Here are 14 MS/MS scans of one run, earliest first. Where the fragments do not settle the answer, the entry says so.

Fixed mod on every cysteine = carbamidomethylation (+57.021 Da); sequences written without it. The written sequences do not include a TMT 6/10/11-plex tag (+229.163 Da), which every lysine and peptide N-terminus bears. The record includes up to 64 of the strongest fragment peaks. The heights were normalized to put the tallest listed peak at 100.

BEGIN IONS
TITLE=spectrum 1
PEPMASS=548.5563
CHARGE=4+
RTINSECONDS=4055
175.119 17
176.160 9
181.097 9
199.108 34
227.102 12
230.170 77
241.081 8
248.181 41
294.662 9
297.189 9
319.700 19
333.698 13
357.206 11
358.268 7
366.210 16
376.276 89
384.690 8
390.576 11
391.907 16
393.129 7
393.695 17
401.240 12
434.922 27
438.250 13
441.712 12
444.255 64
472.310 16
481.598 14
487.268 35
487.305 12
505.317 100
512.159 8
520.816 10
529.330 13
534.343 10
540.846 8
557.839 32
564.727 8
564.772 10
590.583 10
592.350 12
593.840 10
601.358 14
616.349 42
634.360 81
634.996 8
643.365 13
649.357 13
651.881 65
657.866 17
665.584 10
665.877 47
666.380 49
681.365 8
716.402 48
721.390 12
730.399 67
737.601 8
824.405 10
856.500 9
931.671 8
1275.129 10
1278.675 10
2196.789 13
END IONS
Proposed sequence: RKAENGSEEPEEK at M+1
Probability: 99%
Mods: only the fixed ones
Monoisotopic mass: 2189.1897 Da
Cleavages seen: 9 of 12
Matched peaks: 199.108 [int EP-CO], 227.102 [int EP], 230.170 [whole tag], 357.206 [y(4)-H2O^2+], 358.268 [y(1)-H2O], 366.210 [y(4)^2+], 376.276 [y(1)], 401.240 [b(7)^3+], 444.255 [b(8)^3+], 472.310 [b(4)^2+], 487.268 [b(9)^3+], 487.305 [y(2)-H2O], 505.317 [y(2)], 520.816 [b(5)-NH3^2+], 529.330 [b(5)^2+], 557.839 [b(6)^2+], 592.350 [b(7)-H2O^2+], 601.358 [b(7)^2+], 616.349 [y(3)-H2O], 634.360 [y(3)], 665.877 [b(8)^2+], 666.380 [b(8)^2+ iso1], 721.390 [b(9)-H2O^2+], 730.399 [b(9)^2+]

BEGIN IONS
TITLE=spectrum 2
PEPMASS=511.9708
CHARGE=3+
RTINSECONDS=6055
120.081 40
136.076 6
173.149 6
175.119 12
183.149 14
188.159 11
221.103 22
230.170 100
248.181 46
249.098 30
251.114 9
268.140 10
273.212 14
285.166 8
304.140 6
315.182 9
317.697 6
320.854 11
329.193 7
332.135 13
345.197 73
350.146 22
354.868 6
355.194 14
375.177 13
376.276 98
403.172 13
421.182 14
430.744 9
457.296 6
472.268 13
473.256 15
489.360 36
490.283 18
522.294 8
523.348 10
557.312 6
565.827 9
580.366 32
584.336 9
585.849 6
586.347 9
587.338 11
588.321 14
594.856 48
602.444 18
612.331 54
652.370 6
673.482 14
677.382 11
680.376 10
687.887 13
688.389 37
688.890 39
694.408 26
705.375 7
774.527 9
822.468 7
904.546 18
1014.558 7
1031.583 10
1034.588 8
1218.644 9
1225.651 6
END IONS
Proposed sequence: DQRPLNGFK at M+1
Probability: 99%
Mods: only the fixed ones
Monoisotopic mass: 1531.8877 Da
Cleavages seen: 7 of 8
Matched peaks: 120.081 [imm(F)], 230.170 [whole tag], 315.182 [b(3)^2+], 345.197 [b(1)], 355.194 [b(4)-NH3^2+], 376.276 [y(1)], 473.256 [b(2)], 523.348 [y(2)], 580.366 [y(3)], 586.347 [y(8)-NH3^2+], 594.856 [y(8)^2+], 612.331 [b(3)-NH3], 677.382 [y(4)-NH3], 694.408 [y(4)], 822.468 [b(5)-NH3], 904.546 [y(6)]

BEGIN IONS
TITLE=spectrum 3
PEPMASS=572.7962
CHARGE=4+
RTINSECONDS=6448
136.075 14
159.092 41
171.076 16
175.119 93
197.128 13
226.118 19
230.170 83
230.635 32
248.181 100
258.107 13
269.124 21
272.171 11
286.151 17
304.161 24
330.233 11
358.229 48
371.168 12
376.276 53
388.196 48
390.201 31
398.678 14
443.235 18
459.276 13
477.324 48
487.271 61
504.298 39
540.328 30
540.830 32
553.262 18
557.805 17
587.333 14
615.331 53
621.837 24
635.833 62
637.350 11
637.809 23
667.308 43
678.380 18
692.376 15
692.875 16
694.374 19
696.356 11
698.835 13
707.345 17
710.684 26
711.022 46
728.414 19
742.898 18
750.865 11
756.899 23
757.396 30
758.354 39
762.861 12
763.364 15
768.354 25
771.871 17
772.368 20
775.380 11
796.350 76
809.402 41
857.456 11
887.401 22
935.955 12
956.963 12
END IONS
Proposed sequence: QEQLEREQLEWERER at M+1
Probability: 99%
Mods: only the fixed ones
Monoisotopic mass: 2286.1556 Da
Cleavages seen: 12 of 14
Matched peaks: 159.092 [imm(W)], 175.119 [y(1)], 230.170 [whole tag], 230.635 [y(3)^2+], 258.107 [int EQ], 286.151 [y(2)-H2O], 304.161 [y(2)], 330.233 [a(1)], 358.229 [b(1)], 388.196 [y(5)^2+], 443.235 [y(3)-NH3], 459.276 [a(2)], 487.271 [b(2)], 587.333 [a(3)], 615.331 [b(3)], 635.833 [b(8)^2+], 637.809 [y(9)^2+], 692.376 [b(9)^2+], 692.875 [b(9)^2+ iso1], 707.345 [y(10)-NH3^2+], 728.414 [b(4)], 756.899 [b(10)^2+], 757.396 [b(10)^2+ iso1], 758.354 [y(5)-NH3], 771.871 [y(11)-NH3^2+], 772.368 [y(11)-NH3^2+ iso1], 775.380 [y(5)], 857.456 [b(5)], 887.401 [y(6)-NH3], 956.963 [y(14)-NH3^2+]

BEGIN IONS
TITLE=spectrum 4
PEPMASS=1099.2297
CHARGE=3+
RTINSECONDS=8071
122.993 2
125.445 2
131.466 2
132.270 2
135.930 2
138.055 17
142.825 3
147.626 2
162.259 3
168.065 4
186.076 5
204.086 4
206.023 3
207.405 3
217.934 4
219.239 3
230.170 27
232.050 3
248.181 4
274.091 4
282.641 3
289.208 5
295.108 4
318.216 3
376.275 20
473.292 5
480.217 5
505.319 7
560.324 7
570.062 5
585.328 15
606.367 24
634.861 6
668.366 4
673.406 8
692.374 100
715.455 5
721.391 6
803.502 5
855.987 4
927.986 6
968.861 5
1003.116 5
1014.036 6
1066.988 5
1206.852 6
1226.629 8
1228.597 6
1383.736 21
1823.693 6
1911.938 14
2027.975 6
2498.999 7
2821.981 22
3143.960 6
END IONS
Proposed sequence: SGVSLPQRDVDPSLSSATAGGSFQDTEK at M+1
Probability: 80%
Alternatives: SGVSLPQRDVDPSLSSATAGGSFQ[+0.9840]DTEK, 10%
Deamidation and a 13C precursor both add about 1 Da.
Matched peaks, taking the likeliest candidate: 230.170 [whole tag], 289.208 [a(1)], 376.275 [y(1)], 473.292 [b(3)], 505.319 [y(2)], 560.324 [b(4)], 585.328 [b(9)^2+], 606.367 [y(3)], 634.861 [b(10)^2+], 673.406 [b(5)], 692.374 [b(11)^2+], 721.391 [y(4)], 927.986 [b(16)^2+], 1014.036 [b(18)^2+], 1383.736 [b(11)], 1911.938 [y(17)]

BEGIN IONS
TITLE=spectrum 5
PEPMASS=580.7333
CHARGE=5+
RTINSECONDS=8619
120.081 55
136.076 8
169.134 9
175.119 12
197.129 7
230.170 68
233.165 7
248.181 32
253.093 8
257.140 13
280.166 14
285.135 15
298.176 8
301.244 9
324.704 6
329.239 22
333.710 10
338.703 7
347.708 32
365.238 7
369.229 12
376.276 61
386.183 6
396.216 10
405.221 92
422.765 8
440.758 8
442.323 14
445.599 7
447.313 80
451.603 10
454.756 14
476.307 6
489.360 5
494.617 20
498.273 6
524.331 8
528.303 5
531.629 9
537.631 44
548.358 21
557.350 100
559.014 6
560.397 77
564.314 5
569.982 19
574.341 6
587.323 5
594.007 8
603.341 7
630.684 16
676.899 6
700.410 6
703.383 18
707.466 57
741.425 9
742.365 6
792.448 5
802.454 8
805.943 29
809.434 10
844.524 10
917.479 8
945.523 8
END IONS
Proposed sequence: VLDHDVSKEEPVTFHFLAK at M+1
Probability: 99%
Mods: only the fixed ones
Monoisotopic mass: 2897.6260 Da
Cleavages seen: 16 of 18
Matched peaks: 120.081 [imm(F)], 169.134 [int PV-CO], 197.129 [int PV], 230.170 [whole tag], 253.093 [int DH], 257.140 [int FH-CO], 280.166 [int PVT-H2O], 285.135 [int FH], 298.176 [int PVT], 301.244 [a(1)], 329.239 [b(1)], 338.703 [b(4)-H2O^2+], 347.708 [b(4)^2+], 376.276 [y(1)], 386.183 [int TFH], 396.216 [b(5)-H2O^2+], 405.221 [b(5)^2+], 422.765 [y(5)^2+], 442.323 [b(2)], 447.313 [y(2)], 451.603 [b(8)^3+], 454.756 [b(6)^2+], 494.617 [b(9)^3+], 498.273 [b(7)^2+], 537.631 [b(10)^3+], 557.350 [b(3)], 560.397 [y(3)], 569.982 [b(11)^3+], 574.341 [int SKE], 676.899 [b(8)^2+], 703.383 [int SKEE], 707.466 [y(4)], 741.425 [b(9)^2+], 805.943 [b(10)^2+], 809.434 [b(5)], 844.524 [y(5)], 945.523 [b(13)-H2O^2+]

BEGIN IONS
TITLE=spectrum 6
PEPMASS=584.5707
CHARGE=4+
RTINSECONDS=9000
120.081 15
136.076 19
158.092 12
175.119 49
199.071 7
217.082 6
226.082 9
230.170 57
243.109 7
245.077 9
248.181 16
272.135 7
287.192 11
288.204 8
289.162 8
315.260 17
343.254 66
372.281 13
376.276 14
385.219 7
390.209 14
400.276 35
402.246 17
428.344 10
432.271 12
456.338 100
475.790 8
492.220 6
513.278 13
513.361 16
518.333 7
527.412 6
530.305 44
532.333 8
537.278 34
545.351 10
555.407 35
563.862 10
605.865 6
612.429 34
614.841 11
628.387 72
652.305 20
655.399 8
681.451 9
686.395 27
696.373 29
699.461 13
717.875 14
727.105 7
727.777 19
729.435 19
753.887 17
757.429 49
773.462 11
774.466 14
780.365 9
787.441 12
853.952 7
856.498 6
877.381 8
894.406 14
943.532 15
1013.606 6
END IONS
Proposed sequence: LLVGSEDYGRDLTGVQNLR at M+1
Probability: 99%
Mods: only the fixed ones
Monoisotopic mass: 2333.2542 Da
Cleavages seen: 15 of 18
Matched peaks: 136.076 [imm(Y)], 158.092 [y(1)-NH3], 175.119 [y(1)], 199.071 [int SE-H2O], 217.082 [int SE], 230.170 [whole tag], 243.109 [int QN], 245.077 [int ED], 272.135 [int RD], 288.204 [y(2)], 315.260 [a(1)], 343.254 [b(1)], 385.219 [y(3)-NH3], 402.246 [y(3)], 428.344 [a(2)], 456.338 [b(2)], 492.220 [int DYGR], 513.278 [y(4)-NH3], 527.412 [a(3)], 530.305 [y(4)], 555.407 [b(3)], 612.429 [b(4)], 614.841 [y(11)^2+], 681.451 [b(5)-H2O], 686.395 [y(6)], 696.373 [y(12)^2+], 699.461 [b(5)], 717.875 [b(11)^2+], 753.887 [y(13)^2+], 787.441 [y(7)], 943.532 [b(7)]

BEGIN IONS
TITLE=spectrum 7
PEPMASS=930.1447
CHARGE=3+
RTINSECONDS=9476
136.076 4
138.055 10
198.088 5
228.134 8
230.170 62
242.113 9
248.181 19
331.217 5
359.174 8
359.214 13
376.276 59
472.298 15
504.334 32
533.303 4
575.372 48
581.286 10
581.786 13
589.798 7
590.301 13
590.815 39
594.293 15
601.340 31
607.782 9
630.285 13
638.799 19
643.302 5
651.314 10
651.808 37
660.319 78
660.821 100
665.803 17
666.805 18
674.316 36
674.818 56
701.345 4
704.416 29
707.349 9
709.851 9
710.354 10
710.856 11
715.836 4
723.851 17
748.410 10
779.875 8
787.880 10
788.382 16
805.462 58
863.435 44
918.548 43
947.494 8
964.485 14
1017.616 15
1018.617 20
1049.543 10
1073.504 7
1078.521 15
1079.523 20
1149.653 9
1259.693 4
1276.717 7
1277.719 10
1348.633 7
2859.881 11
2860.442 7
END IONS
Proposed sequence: ELEFDTNM[+15.9949]DAVQMVITEAQK at M+2
Probability: 85%
Mods: oxidation on M8
Monoisotopic mass: 2785.3920 Da
Cleavages seen: 15 of 19
Matched peaks: 230.170 [whole tag], 331.217 [a(1)], 359.174 [int VQM], 359.214 [b(1)], 376.276 [y(1)], 472.298 [b(2)], 504.334 [y(2)], 575.372 [y(3)], 601.340 [b(3)], 704.416 [y(4)], 748.410 [b(4)], 805.462 [y(5)], 863.435 [b(5)], 918.548 [y(6)], 964.485 [b(6)], 1017.616 [y(7)], 1018.617 [y(7) iso1], 1078.521 [b(7)], 1079.523 [b(7) iso1], 1259.693 [y(9)-NH3], 1276.717 [y(9)], 1277.719 [y(9) iso1]

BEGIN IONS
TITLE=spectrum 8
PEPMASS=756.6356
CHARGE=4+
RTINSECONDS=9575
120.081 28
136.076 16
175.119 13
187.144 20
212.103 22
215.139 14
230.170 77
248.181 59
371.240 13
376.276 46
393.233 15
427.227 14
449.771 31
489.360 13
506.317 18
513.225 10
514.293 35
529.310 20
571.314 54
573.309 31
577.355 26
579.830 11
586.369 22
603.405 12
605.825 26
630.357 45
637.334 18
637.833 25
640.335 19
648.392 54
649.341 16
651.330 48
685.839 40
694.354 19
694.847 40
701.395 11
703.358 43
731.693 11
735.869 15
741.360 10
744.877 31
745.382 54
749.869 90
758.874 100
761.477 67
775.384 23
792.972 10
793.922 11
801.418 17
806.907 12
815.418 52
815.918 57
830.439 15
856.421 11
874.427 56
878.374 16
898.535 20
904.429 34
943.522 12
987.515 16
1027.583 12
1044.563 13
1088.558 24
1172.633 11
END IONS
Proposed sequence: YLAALHENCSQLIQTIEDTGTIM[+15.9949]R at M+1
Probability: 98%
Mods: oxidation on M23
Monoisotopic mass: 3021.5102 Da
Cleavages seen: 14 of 23
Matched peaks: 136.076 [imm(Y)], 175.119 [y(1)], 187.144 [int TI-CO], 215.139 [int TI], 230.170 [whole tag], 371.240 [y(3)-CH4SO], 393.233 [b(1)], 449.771 [b(6)^2+], 506.317 [b(2)], 514.293 [b(7)^2+], 529.310 [y(5)-CH4SO], 571.314 [b(8)^2+], 577.355 [b(3)], 630.357 [y(6)-CH4SO], 648.392 [b(4)], 651.330 [b(9)^2+], 685.839 [b(10)-H2O^2+], 694.354 [y(6)], 694.847 [b(10)^2+], 745.382 [y(13)-NH3^2+], 749.869 [b(11)-H2O^2+], 758.874 [b(11)^2+], 761.477 [b(5)], 806.907 [b(12)-NH3^2+], 815.418 [b(12)^2+], 815.918 [b(12)^2+ iso1], 874.427 [y(8)-CH4SO], 898.535 [b(6)], 987.515 [y(9)-CH4SO], 1027.583 [b(7)], 1088.558 [y(10)-CH4SO]

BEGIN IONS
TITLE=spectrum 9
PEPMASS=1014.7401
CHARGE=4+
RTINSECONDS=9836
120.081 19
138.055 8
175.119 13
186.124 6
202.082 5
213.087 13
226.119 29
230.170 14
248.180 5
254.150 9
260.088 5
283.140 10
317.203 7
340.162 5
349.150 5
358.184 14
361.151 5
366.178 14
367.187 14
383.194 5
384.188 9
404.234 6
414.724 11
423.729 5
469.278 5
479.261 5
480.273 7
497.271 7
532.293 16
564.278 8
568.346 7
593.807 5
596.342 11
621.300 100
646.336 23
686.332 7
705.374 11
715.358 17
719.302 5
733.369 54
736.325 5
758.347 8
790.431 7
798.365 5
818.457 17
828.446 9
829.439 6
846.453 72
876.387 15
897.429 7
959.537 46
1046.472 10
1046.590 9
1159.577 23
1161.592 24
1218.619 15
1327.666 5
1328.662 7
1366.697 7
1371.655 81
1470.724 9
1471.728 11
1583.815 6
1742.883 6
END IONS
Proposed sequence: SSQNSLLSDGFGSNVGEDPQGTLVPDLGLGM[+15.9949]DGPYER at M+2
Probability: 70%
Alternatives: SSQNSLLSDGFGSNVGEDPQGTLVP[+15.9949]DLGLGMDGPYER at M+2, 10%; SSQNSLLSDGFGSNVGEDP[+15.9949]QGTLVPDLGLGMDGPYER at M+2, 10%
Same sequence; the site is what is uncertain.
Matched peaks, taking the likeliest candidate: 120.081 [imm(F)], 175.119 [y(1)], 202.082 [int NS], 213.087 [int DP], 226.119 [int PQ], 230.170 [whole tag], 260.088 [int SDG], 283.140 [int PQG], 317.203 [b(1)], 349.150 [int GFGS], 383.194 [int PDLG], 384.188 [int PQGT], 404.234 [b(2)], 497.271 [int PQGTL], 532.293 [b(3)], 564.278 [y(4)], 596.342 [int PQGTLV], 621.300 [y(5)], 646.336 [b(4)], 705.374 [a(5)], 715.358 [b(5)-H2O], 719.302 [y(6)-NH3], 733.369 [b(5)], 736.325 [y(6)], 818.457 [a(6)], 828.446 [b(6)-H2O], 846.453 [b(6)], 876.387 [y(8)-CH4SO], 959.537 [b(7)], 1159.577 [y(11)-CH4SO], 1161.592 [b(9)], 1218.619 [b(10)], 1371.655 [y(13)-CH4SO], 1470.724 [y(14)-CH4SO], 1471.728 [y(14)-CH4SO iso1], 1583.815 [y(15)-CH4SO]

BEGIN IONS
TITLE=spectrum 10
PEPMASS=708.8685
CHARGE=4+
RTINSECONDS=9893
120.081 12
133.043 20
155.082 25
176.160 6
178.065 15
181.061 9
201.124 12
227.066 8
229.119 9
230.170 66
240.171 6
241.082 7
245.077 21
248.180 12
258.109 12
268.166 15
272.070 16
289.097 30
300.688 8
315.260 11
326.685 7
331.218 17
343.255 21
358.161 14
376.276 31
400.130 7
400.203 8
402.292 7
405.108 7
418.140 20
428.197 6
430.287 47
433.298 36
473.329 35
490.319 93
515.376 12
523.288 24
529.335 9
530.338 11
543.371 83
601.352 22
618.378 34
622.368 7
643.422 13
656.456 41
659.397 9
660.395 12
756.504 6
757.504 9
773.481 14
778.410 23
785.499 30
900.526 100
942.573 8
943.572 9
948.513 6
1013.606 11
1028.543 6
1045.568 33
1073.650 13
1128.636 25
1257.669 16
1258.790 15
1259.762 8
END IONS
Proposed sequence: TVILEDIDECQELPGLCQGGK
Probability: 99%
Mods: only the fixed ones
Monoisotopic mass: 2831.4451 Da
Cleavages seen: 16 of 20
Matched peaks: 133.043 [imm(C(cam))], 155.082 [int PG], 201.124 [int DI-CO], 227.066 [int ED-H2O], 229.119 [int DI], 230.170 [whole tag], 245.077 [int ED], 258.109 [int QE], 268.166 [int LPG], 289.097 [int CQ], 331.218 [b(1)], 358.161 [int LED], 376.276 [y(1)], 400.130 [int ECQ-H2O], 402.292 [a(2)], 405.108 [int DEC], 418.140 [int ECQ], 428.197 [int PGLC], 430.287 [b(2)], 433.298 [y(2)], 490.319 [y(3)], 515.376 [a(3)], 523.288 [y(8)^2+], 543.371 [b(3)], 601.352 [y(4)-NH3], 618.378 [y(4)], 656.456 [b(4)], 757.504 [a(5)], 778.410 [y(5)], 785.499 [b(5)], 900.526 [b(6)], 948.513 [y(7)], 1013.606 [b(7)], 1028.543 [y(8)-NH3], 1045.568 [y(8)], 1128.636 [b(8)], 1257.669 [b(9)]

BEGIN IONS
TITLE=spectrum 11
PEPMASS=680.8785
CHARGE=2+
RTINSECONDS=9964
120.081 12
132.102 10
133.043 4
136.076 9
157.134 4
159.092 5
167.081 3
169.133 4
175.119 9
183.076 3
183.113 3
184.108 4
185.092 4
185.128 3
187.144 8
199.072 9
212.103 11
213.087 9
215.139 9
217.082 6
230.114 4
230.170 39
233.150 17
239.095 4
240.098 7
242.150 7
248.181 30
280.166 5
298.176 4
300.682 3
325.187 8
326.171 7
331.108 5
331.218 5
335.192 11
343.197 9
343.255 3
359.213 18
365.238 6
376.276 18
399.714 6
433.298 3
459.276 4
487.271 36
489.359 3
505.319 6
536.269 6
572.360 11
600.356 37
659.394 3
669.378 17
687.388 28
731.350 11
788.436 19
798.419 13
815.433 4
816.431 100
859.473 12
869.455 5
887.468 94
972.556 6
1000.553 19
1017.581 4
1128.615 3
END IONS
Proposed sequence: EQLSEALQTI
Probability: 99%
Mods: only the fixed ones
Monoisotopic mass: 1359.7449 Da
Cleavages seen: 9 of 9
Matched peaks: 132.102 [y(1)], 157.134 [int AL-CO], 185.128 [int AL], 199.072 [int SE-H2O], 212.103 [int QT-H2O], 215.139 [y(2)-H2O], 217.082 [int SE], 230.114 [int QT], 230.170 [whole tag], 233.150 [y(2)], 242.150 [int QL], 331.218 [a(1)], 343.197 [y(3)-H2O], 359.213 [b(1)], 459.276 [a(2)], 487.271 [b(2)], 572.360 [a(3)], 600.356 [b(3)], 659.394 [a(4)], 669.378 [b(4)-H2O], 687.388 [b(4)], 788.436 [a(5)], 798.419 [b(5)-H2O], 816.431 [b(5)], 859.473 [a(6)], 869.455 [b(6)-H2O], 887.468 [b(6)], 972.556 [a(7)], 1000.553 [b(7)], 1128.615 [b(8)]

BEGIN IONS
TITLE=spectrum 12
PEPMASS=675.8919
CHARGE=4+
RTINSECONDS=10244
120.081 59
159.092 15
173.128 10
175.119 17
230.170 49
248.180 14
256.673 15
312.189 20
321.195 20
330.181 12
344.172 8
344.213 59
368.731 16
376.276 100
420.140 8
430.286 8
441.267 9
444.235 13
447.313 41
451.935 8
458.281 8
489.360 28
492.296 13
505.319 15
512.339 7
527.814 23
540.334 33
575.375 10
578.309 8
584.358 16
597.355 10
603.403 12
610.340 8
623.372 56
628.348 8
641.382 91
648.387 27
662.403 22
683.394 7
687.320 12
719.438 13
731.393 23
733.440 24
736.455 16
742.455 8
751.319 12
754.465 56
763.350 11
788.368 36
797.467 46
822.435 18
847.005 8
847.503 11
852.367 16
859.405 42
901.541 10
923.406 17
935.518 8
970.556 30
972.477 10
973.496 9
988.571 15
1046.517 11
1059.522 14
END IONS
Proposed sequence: RQVLQEALQGLQVALCSQAK at M+2
Probability: 99%
Mods: only the fixed ones
Monoisotopic mass: 2697.5365 Da
Cleavages seen: 13 of 19
Matched peaks: 230.170 [whole tag], 376.276 [y(1)], 430.286 [y(2)-NH3], 447.313 [y(2)], 492.296 [b(6)^2+], 527.814 [b(7)^2+], 575.375 [y(3)], 584.358 [b(8)^2+], 648.387 [b(9)^2+], 662.403 [y(4)], 733.440 [b(11)^2+], 797.467 [b(12)^2+], 822.435 [y(5)], 847.005 [b(13)^2+], 847.503 [b(13)^2+ iso1], 935.518 [y(6)]

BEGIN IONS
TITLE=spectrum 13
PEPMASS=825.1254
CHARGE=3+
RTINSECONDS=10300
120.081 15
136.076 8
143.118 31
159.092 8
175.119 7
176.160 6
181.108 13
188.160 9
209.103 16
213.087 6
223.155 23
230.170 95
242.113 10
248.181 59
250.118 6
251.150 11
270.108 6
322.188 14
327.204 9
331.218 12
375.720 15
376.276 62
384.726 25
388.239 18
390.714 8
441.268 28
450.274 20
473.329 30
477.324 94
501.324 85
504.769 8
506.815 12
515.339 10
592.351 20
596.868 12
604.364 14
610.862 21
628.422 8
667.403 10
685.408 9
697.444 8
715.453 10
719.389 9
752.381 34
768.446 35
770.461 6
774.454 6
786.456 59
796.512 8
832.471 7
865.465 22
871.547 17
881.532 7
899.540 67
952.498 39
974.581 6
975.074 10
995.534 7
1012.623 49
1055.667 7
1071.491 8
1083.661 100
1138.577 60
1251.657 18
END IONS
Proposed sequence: TGLPSTLLAHIWSLCDTK at M+2
Probability: 90%
Mods: only the fixed ones
Monoisotopic mass: 2470.3660 Da
Cleavages seen: 16 of 17
Matched peaks: 159.092 [imm(W)], 181.108 [int AH-CO], 209.103 [int AH], 223.155 [int HI-CO], 230.170 [whole tag], 251.150 [int HI], 322.188 [int LAH], 331.218 [b(1)], 376.276 [y(1)], 388.239 [b(2)], 473.329 [a(3)], 477.324 [y(2)], 501.324 [b(3)], 592.351 [y(3)], 610.862 [b(10)^2+], 667.403 [b(11)^2+], 685.408 [b(5)], 752.381 [y(4)], 768.446 [b(6)-H2O], 786.456 [b(6)], 865.465 [y(5)], 871.547 [a(7)], 881.532 [b(7)-H2O], 899.540 [b(7)], 952.498 [y(6)], 1012.623 [b(8)], 1055.667 [a(9)], 1083.661 [b(9)], 1138.577 [y(7)], 1251.657 [y(8)]

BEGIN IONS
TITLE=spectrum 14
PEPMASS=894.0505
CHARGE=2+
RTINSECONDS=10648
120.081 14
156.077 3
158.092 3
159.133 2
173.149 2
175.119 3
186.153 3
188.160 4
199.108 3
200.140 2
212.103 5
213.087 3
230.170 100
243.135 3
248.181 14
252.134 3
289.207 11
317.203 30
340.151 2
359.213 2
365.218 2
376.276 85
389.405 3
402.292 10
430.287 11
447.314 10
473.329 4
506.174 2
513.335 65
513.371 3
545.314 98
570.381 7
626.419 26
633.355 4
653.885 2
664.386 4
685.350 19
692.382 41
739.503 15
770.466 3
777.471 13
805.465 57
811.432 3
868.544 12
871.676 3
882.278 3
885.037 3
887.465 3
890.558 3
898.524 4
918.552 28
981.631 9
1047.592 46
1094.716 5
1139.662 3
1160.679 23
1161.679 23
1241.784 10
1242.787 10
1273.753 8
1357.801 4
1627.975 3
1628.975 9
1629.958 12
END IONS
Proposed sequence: SLDFLIELLHK at M+1
Probability: 99%
Mods: only the fixed ones
Monoisotopic mass: 1785.0806 Da
Cleavages seen: 10 of 10
Matched peaks: 120.081 [imm(F)], 230.170 [whole tag], 243.135 [int IE], 289.207 [a(1)], 317.203 [b(1)], 376.276 [y(1)], 402.292 [a(2)], 430.287 [b(2)], 513.335 [y(2)], 545.314 [b(3)], 626.419 [y(3)], 664.386 [a(4)], 692.382 [b(4)], 739.503 [y(4)], 777.471 [a(5)], 805.465 [b(5)], 868.544 [y(5)], 885.037 [precursor-NH3^2+], 890.558 [a(6)], 918.552 [b(6)], 981.631 [y(6)], 1047.592 [b(7)], 1094.716 [y(7)], 1160.679 [b(8)], 1161.679 [b(8) iso1], 1241.784 [y(8)], 1242.787 [y(8) iso1], 1273.753 [b(9)]

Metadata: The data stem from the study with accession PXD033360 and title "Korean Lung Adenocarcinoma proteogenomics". The origin of the sample is Homo sapiens. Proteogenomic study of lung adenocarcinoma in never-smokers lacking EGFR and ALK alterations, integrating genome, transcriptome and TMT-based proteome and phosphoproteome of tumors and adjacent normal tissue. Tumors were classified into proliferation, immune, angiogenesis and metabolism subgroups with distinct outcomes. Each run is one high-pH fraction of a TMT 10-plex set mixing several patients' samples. Conditions of this sample: material: lung tissue; clinical group: never-smoker lung adenocarcinoma without EGFR or ALK alteration; extract: tryptic peptides, high-pH reversed-phase fraction, global proteome; fraction: 4. The digestion used trypsin. The mass spectrometer used was Q Exactive, with HCD as the fragmentation method.